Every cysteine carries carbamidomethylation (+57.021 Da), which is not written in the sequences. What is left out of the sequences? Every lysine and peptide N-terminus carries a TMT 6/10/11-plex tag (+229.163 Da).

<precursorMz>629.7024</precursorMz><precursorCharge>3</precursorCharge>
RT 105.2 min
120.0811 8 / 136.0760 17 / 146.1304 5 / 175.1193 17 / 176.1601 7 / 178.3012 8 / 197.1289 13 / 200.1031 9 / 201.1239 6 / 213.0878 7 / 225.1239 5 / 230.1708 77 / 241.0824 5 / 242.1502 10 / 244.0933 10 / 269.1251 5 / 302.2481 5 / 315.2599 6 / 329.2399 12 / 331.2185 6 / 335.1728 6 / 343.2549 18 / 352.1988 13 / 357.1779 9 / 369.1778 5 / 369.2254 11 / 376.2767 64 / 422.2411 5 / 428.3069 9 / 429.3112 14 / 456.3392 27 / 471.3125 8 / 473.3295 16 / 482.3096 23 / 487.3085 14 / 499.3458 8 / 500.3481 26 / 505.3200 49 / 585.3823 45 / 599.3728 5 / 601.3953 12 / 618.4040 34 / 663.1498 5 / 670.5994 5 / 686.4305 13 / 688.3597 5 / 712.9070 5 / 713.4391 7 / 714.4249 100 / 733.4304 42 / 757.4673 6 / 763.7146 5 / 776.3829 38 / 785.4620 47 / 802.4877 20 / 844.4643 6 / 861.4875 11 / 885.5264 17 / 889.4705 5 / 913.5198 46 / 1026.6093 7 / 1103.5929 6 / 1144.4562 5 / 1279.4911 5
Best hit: LLEEAQLQDLEK
Certainty: 0.99
Modified residues: only the fixed ones; Calculated monoisotopic mass: 1886.0766 Da; Mass error: +4.6 ppm; Share of listed intensity explained: 63%; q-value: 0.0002; Protein: Midasin (Mdn1, A2ANY6); Protein positions: 222-233; Species: Mus musculus; Precursor neutral mass: 1886.085 Da; Residues whose order the peaks leave open: none
Peak identities: 200.1031 -> int. AQ | 230.1708 -> tag ion | 242.1502 -> int. QL | 244.0933 -> int. QD | 315.2599 -> a1 | 343.2549 -> b1 | 357.1779 -> int. LQD | 376.2767 -> y1 | 422.2411 -> y5-H2O++ | 456.3392 -> b2 | 487.3085 -> y2-H2O | 505.3200 -> y2 | 585.3823 -> b3 | 618.4040 -> y3 | 686.4305 -> a4 | 714.4249 -> b4 | 733.4304 -> y4 | 757.4673 -> a5 | 785.4620 -> b5 | 844.4643 -> y5-NH3 | 861.4875 -> y5 | 885.5264 -> a6 | 913.5198 -> b6 | 1026.6093 -> b7

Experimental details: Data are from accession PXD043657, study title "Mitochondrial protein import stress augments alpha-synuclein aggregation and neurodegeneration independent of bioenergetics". Sample: Mus musculus. The sample: material: spinal cord, Triton X-100 insoluble fraction; extract: 0.5% Triton X-100 insoluble fraction. For digestion, trypsin was used. Measured on Orbitrap Fusion Lumos.